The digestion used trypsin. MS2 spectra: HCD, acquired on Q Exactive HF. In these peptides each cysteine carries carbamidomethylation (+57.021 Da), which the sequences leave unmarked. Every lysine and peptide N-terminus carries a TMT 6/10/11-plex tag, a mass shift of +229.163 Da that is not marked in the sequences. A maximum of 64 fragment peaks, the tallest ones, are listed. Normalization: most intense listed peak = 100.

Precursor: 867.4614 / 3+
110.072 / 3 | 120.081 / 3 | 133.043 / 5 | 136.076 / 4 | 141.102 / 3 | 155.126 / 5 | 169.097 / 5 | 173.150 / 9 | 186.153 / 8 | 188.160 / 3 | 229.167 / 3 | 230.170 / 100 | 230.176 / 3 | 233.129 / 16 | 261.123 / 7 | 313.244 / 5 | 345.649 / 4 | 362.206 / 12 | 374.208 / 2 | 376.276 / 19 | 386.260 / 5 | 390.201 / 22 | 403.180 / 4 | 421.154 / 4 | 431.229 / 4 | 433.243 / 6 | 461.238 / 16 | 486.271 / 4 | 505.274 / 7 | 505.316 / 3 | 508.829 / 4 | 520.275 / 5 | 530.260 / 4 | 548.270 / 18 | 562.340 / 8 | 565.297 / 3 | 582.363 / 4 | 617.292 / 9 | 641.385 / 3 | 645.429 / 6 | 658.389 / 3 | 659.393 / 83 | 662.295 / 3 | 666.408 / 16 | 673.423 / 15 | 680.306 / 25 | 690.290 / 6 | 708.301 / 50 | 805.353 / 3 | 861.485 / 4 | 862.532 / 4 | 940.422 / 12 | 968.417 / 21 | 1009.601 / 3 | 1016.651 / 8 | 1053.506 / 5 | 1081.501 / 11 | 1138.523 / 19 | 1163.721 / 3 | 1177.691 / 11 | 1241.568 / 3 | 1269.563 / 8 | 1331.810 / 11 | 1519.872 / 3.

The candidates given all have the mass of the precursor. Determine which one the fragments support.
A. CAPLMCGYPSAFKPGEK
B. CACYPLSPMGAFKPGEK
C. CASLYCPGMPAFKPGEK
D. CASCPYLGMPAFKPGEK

Best fit: D

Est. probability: 99%
Ion assignments: 230.170 -> tag ion | 659.393 -> y4 | 708.301 -> b4 | 680.306 -> a4 | 390.201 -> b1 | 968.417 -> b6 | 376.276 -> y1 | 1138.523 -> b8 | 548.270 -> b3 | 233.129 -> int. PY-CO | 666.408 -> y8^2 | 461.238 -> b2 | 673.423 -> int. PAFK | 362.206 -> a1 | 940.422 -> a6 | 1331.810 -> y8 | 1081.501 -> b7 | 1269.563 -> b9 | 562.340 -> y3 | 1016.651 -> y5 | 261.123 -> int. PY | 433.243 -> a2 | 690.290 -> b4-H2O | 133.043 -> imm C(cam) | 169.097 -> int. PA | 520.275 -> a3 | 1053.506 -> a7 | 508.829 -> y5^2 | 530.260 -> b3-H2O | 136.076 -> imm Y | 431.229 -> int. PYLG | 421.154 -> int. CPY | 582.363 -> y6^2 | 1241.568 -> a9 | 505.316 -> y2 | 641.385 -> y4-H2O | 120.081 -> imm F | 141.102 -> int. PA-CO | 1519.872 -> y10 | 805.353 -> b5 | 1163.721 -> y6 | 374.208 -> int. PYL